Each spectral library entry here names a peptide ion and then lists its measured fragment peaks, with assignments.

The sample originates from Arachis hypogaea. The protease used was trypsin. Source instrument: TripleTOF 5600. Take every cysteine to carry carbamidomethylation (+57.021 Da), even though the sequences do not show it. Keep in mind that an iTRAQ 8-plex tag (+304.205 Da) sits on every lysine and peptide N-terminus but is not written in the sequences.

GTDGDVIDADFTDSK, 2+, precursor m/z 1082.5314
Mz 2163.184 Int 100
Mz 578.317 Int 56 [b(3)]
Mz 1077.516 Int 49 [b(8)]
Mz 750.351 Int 44 [b(5)]
Mz 538.340 Int 37 [y(2)]
Mz 962.516 Int 35 [b(7)]
Mz 451.317 Int 26 [y(1)]
Mz 1087.543 Int 26 [y(7)]
Mz 201.184 Int 23
Mz 901.498 Int 22 [y(5)]
Mz 1263.614 Int 19 [b(10)]
Mz 221.202 Int 19
Mz 147.111 Int 18
Mz 849.417 Int 18 [b(6)]
Mz 141.096 Int 16
Mz 127.040 Int 15
Mz 305.213 Int 15 [cleaved tag]
Mz 163.069 Int 15
Mz 754.427 Int 15 [y(4)]
Mz 362.229 Int 12 [b(1)]
Mz 783.353 Int 12
Mz 577.283 Int 12
Mz 1217.551 Int 12
Mz 1410.631 Int 12
Mz 548.286 Int 11
Mz 682.393 Int 11
Mz 1148.592 Int 11 [b(9)]
Mz 1283.551 Int 11
Mz 361.199 Int 8
Mz 463.287 Int 8 [b(2)]
Mz 636.383 Int 8
Mz 1389.518 Int 8
Mz 392.153 Int 7
Posterior probability: 99%

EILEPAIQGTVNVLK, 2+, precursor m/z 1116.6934
Mz 789.456 Int 100 [b(4)]
Mz 789.478 Int 76
Mz 1443.911 Int 74 [y(11)]
Mz 451.313 Int 72 [y(1)]
Mz 434.253 Int 70 [b(1)]
Mz 547.338 Int 65 [b(2)]
Mz 1443.853 Int 56
Mz 660.421 Int 55 [b(3)]
Mz 219.191 Int 37
Mz 789.494 Int 37
Mz 789.425 Int 36
Mz 564.392 Int 29 [y(2)]
Mz 1034.640 Int 28 [y(7)]
Mz 1444.876 Int 27
Mz 1107.676 Int 26 [p-H2O++]
Mz 957.533 Int 26
Mz 1198.667 Int 25
Mz 145.102 Int 24
Mz 201.187 Int 23
Mz 143.104 Int 22
Mz 201.177 Int 21
Mz 547.358 Int 21
Mz 777.536 Int 20
Mz 1070.664 Int 19
Mz 519.351 Int 19 [a(2)]
Mz 660.449 Int 18
Mz 147.107 Int 17
Mz 777.503 Int 17 [y(4)]
Mz 649.360 Int 16
Mz 305.203 Int 16
Mz 1138.643 Int 16
Mz 1356.783 Int 15 [b(10)]
Mz 761.455 Int 15
Mz 1255.721 Int 15 [b(9)]
Mz 902.552 Int 14
Mz 406.261 Int 14 [a(1)]
Mz 564.418 Int 14
Mz 660.395 Int 14
Mz 547.315 Int 14
Mz 663.477 Int 14 [y(3)]
Mz 1070.613 Int 13
Mz 1163.700 Int 12
Mz 886.512 Int 12 [b(5)]
Mz 451.330 Int 12
Mz 957.566 Int 12 [b(6)]
Mz 141.093 Int 12
Mz 221.190 Int 12
Mz 1443.963 Int 12
Mz 546.353 Int 12
Mz 653.341 Int 11
Mz 1107.083 Int 11
Mz 902.026 Int 11
Mz 1410.751 Int 11
Mz 404.276 Int 11
Mz 761.485 Int 11
Mz 1162.715 Int 11 [y(8)]
Mz 1225.715 Int 10
Mz 1275.763 Int 10
Mz 876.569 Int 10 [y(5)]
Mz 1071.649 Int 9
Mz 1108.149 Int 9 [p-NH3++]
Mz 1162.673 Int 9
Mz 223.202 Int 9
Mz 483.241 Int 9
Mz 696.380 Int 9
Mz 712.393 Int 9
Mz 880.487 Int 9
Mz 659.417 Int 9
Mz 1295.692 Int 9
Mz 759.454 Int 8
Mz 163.107 Int 8
Mz 1461.715 Int 8
Mz 632.436 Int 8 [a(3)]
Mz 1437.837 Int 8 [b(11)-H2O]
Mz 1649.898 Int 8
Mz 667.368 Int 8
Mz 304.228 Int 8
Mz 1042.590 Int 8
Mz 1042.648 Int 8
Mz 1443.806 Int 7
Mz 204.087 Int 7
Mz 1455.806 Int 7
Mz 958.599 Int 7
Mz 1444.829 Int 7
Mz 1421.776 Int 7
Mz 2160.090 Int 7
Mz 131.092 Int 7
Mz 369.188 Int 7
Mz 673.381 Int 7
Mz 543.304 Int 7
Mz 161.114 Int 7
Mz 781.443 Int 7
Mz 951.552 Int 7
Mz 1353.724 Int 7
Mz 788.473 Int 7
Mz 944.492 Int 6
Mz 365.216 Int 6
Mz 433.241 Int 6
Mz 600.354 Int 6
Mz 1007.592 Int 6
Posterior probability: 99%

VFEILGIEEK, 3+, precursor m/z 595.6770
Mz 451.317 Int 100 [y(1)]
Mz 404.280 Int 93 [b(1)]
Mz 680.389 Int 93 [b(3)]
Mz 793.474 Int 76 [b(4)]
Mz 201.184 Int 67
Mz 680.407 Int 51
Mz 680.366 Int 50
Mz 219.196 Int 45
Mz 419.257 Int 41
Mz 551.341 Int 40 [b(2)]
Mz 532.357 Int 37
Mz 665.443 Int 37
Mz 203.185 Int 35
Mz 666.406 Int 34
Mz 419.243 Int 31
Mz 305.208 Int 30
Mz 404.300 Int 29
Mz 551.363 Int 29
Mz 680.418 Int 27
Mz 323.223 Int 26
Mz 709.414 Int 26
Mz 709.386 Int 25
Mz 963.576 Int 24 [b(6)]
Mz 645.424 Int 24
Mz 535.320 Int 24
Mz 147.111 Int 23
Mz 580.348 Int 20
Mz 652.391 Int 20 [a(3)]
Mz 215.120 Int 20
Mz 452.280 Int 19
Mz 509.315 Int 19
Mz 374.235 Int 19
Mz 553.314 Int 19
Mz 211.143 Int 19
Mz 143.099 Int 18
Mz 143.119 Int 18
Mz 564.409 Int 18
Mz 344.166 Int 17
Mz 159.099 Int 17
Mz 419.272 Int 17
Mz 504.342 Int 17
Mz 231.117 Int 16
Mz 963.606 Int 16
Mz 145.100 Int 16
Mz 161.111 Int 16
Mz 580.379 Int 16
Mz 879.530 Int 16
Mz 145.109 Int 15
Mz 392.247 Int 15
Mz 221.194 Int 15
Mz 532.325 Int 14
Mz 305.222 Int 14
Mz 376.295 Int 14
Mz 183.155 Int 14
Mz 259.102 Int 14
Mz 622.379 Int 14
Mz 691.395 Int 14 [y(9)++]
Mz 141.100 Int 13
Mz 963.541 Int 13
Mz 562.321 Int 13
Mz 648.406 Int 12
Mz 314.161 Int 12
Mz 166.103 Int 12
Mz 553.350 Int 12
Mz 879.475 Int 12
Mz 638.416 Int 11
Mz 907.561 Int 11
Mz 403.297 Int 11
Mz 562.358 Int 11
Mz 550.340 Int 10
Mz 606.327 Int 10
Mz 505.317 Int 10
Mz 440.278 Int 10
Mz 620.418 Int 10
Mz 652.430 Int 10
Mz 538.367 Int 10
Mz 473.300 Int 10
Mz 491.325 Int 9
Mz 1119.728 Int 9
Mz 737.387 Int 9
Mz 534.303 Int 9
Mz 679.419 Int 8
Mz 679.377 Int 8
Mz 342.172 Int 8
Mz 822.497 Int 8 [y(4)]
Mz 455.191 Int 8
Mz 765.494 Int 8
Mz 794.457 Int 8
Mz 434.241 Int 8
Mz 329.149 Int 8
Mz 865.521 Int 8
Mz 538.296 Int 7
Mz 457.253 Int 7
Mz 581.327 Int 7
Mz 793.464 Int 7
Mz 373.143 Int 7
Mz 327.138 Int 7
Mz 450.337 Int 7
Mz 765.457 Int 7
Mz 778.510 Int 7
Posterior probability: 99%

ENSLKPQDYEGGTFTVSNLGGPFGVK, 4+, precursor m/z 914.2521
Mz 451.318 Int 100 [y(1)]
Mz 826.464 Int 89
Mz 704.424 Int 62
Mz 201.184 Int 54
Mz 590.854 Int 50 [b(5)++]
Mz 987.561 Int 48
Mz 219.195 Int 39
Mz 1005.601 Int 38
Mz 817.486 Int 37
Mz 1005.566 Int 35
Mz 607.407 Int 34 [y(3)]
Mz 826.439 Int 32
Mz 607.386 Int 31
Mz 965.545 Int 30
Mz 886.527 Int 30
Mz 434.252 Int 29 [b(1)]
Mz 392.244 Int 29
Mz 213.089 Int 28
Mz 284.124 Int 28
Mz 817.511 Int 27
Mz 2010.046 Int 25 [b(13)-H2O]
Mz 203.186 Int 24
Mz 965.577 Int 24 [y(7)]
Mz 147.108 Int 23
Mz 748.414 Int 22 [b(4)]
Mz 143.104 Int 22
Mz 1180.698 Int 22
Mz 576.355 Int 22
Mz 550.383 Int 21 [y(2)]
Mz 851.500 Int 20
Mz 505.319 Int 20
Mz 937.494 Int 20
Mz 305.210 Int 20 [cleaved tag]
Mz 217.136 Int 20
Mz 704.394 Int 20
Mz 205.191 Int 20
Mz 221.198 Int 19
Mz 754.465 Int 19 [y(4)]
Mz 851.550 Int 18
Mz 505.336 Int 18
Mz 1812.944 Int 18 [b(10)]
Mz 2258.187 Int 17
Mz 2028.011 Int 17 [b(13)]
Mz 904.521 Int 16
Mz 576.375 Int 15
Mz 904.551 Int 15
Mz 136.076 Int 14 [immonium Y]
Mz 374.232 Int 14
Mz 851.532 Int 14 [y(5)]
Mz 908.544 Int 13 [y(6)]
Mz 141.093 Int 13
Mz 371.166 Int 13
Mz 729.392 Int 13
Mz 223.201 Int 12
Mz 760.937 Int 12 [b(8)++]
Mz 1926.979 Int 12 [b(12)]
Mz 965.602 Int 12
Mz 635.337 Int 12 [b(3)]
Mz 851.538 Int 12
Mz 962.512 Int 12
Mz 504.208 Int 12 [int. PQDY]
Mz 988.577 Int 12
Mz 548.305 Int 12 [b(2)]
Mz 566.333 Int 11
Mz 494.292 Int 11
Mz 826.502 Int 11
Mz 452.310 Int 11
Mz 233.134 Int 11
Mz 1444.745 Int 11 [y(22)-H2O++]
Mz 2258.135 Int 11 [b(15)-H2O]
Mz 591.364 Int 11
Mz 937.465 Int 11
Mz 1180.727 Int 11 [b(5)]
Mz 826.452 Int 11
Mz 1053.561 Int 11
Mz 2689.387 Int 10 [b(19)]
Mz 353.144 Int 10
Mz 145.107 Int 10
Mz 1521.823 Int 10
Mz 817.540 Int 10
Mz 876.518 Int 10
Mz 936.527 Int 10
Mz 139.088 Int 10
Mz 1984.029 Int 10
Mz 965.516 Int 10
Mz 566.355 Int 10
Mz 353.159 Int 10
Mz 302.149 Int 10 [int. GPF]
Mz 409.256 Int 9
Mz 476.215 Int 9
Mz 936.503 Int 9
Mz 943.549 Int 9
Mz 1053.597 Int 9
Mz 987.622 Int 9
Mz 988.549 Int 9
Mz 765.420 Int 9
Mz 422.170 Int 9
Mz 149.116 Int 9
Mz 452.331 Int 9
Mz 468.758 Int 9
Posterior probability: 99%

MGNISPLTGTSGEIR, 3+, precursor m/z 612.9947
Mz 607.317 Int 100 [b(3)]
Mz 820.422 Int 50 [y(8)]
Mz 1030.556 Int 49 [y(10)]
Mz 1089.593 Int 46
Mz 451.320 Int 40
Mz 719.357 Int 38 [y(7)]
Mz 820.399 Int 35
Mz 136.077 Int 35
Mz 219.194 Int 34
Mz 404.277 Int 33
Mz 305.212 Int 32 [cleaved tag]
Mz 110.073 Int 32
Mz 201.183 Int 29
Mz 183.151 Int 29
Mz 789.416 Int 28 [b(5)-H2O]
Mz 436.248 Int 26 [b(1)]
Mz 323.224 Int 25
Mz 720.378 Int 25
Mz 807.412 Int 23
Mz 1030.518 Int 23
Mz 175.120 Int 23 [y(1)]
Mz 288.202 Int 21 [y(2)]
Mz 807.446 Int 19
Mz 2447.449 Int 19
Mz 143.105 Int 18
Mz 720.412 Int 17 [b(4)]
Mz 436.267 Int 17
Mz 734.445 Int 17
Mz 1188.666 Int 16
Mz 1495.910 Int 16
Mz 205.192 Int 16
Mz 138.038 Int 16
Mz 145.109 Int 16
Mz 203.183 Int 16
Mz 1223.749 Int 16
Mz 652.406 Int 15
Mz 517.367 Int 14
Mz 542.325 Int 14
Mz 201.193 Int 13
Mz 570.349 Int 13
Mz 789.468 Int 13
Mz 850.406 Int 13
Mz 933.489 Int 13 [y(9)]
Mz 579.322 Int 12 [a(3)]
Mz 1495.899 Int 12
Mz 803.403 Int 12 [y(8)-NH3]
Mz 789.445 Int 12
Mz 820.451 Int 12
Mz 418.299 Int 11
Mz 159.094 Int 11
Mz 1333.679 Int 11
Mz 1012.551 Int 11 [y(10)-H2O]
Mz 608.312 Int 10
Mz 838.480 Int 10
Mz 962.495 Int 10
Mz 147.111 Int 10
Mz 648.306 Int 10
Mz 1030.602 Int 10
Mz 532.339 Int 10
Mz 1031.573 Int 10
Mz 679.935 Int 10
Mz 946.546 Int 10
Mz 562.293 Int 10
Mz 1030.495 Int 10
Mz 452.299 Int 10
Mz 493.272 Int 10 [b(2)]
Mz 719.380 Int 9
Mz 488.274 Int 9
Mz 607.281 Int 9
Mz 388.273 Int 9
Mz 213.090 Int 9
Mz 1030.536 Int 9
Mz 211.149 Int 9
Mz 779.418 Int 9
Mz 1017.548 Int 9
Mz 812.475 Int 9
Mz 1467.923 Int 9
Mz 561.296 Int 8 [y(5)]
Mz 719.397 Int 8
Mz 499.290 Int 8
Mz 1217.748 Int 8
Mz 776.424 Int 8
Mz 691.361 Int 8
Mz 807.476 Int 8
Mz 606.300 Int 8
Mz 342.129 Int 8
Mz 538.339 Int 8
Mz 705.442 Int 8
Mz 653.920 Int 8
Mz 474.257 Int 7
Mz 542.343 Int 7
Mz 416.261 Int 7
Mz 515.209 Int 7
Mz 381.223 Int 7
Mz 694.393 Int 7
Mz 312.197 Int 7
Mz 862.464 Int 7
Mz 493.289 Int 7
Mz 807.422 Int 7 [b(5)]
Mz 404.303 Int 7
Posterior probability: 99%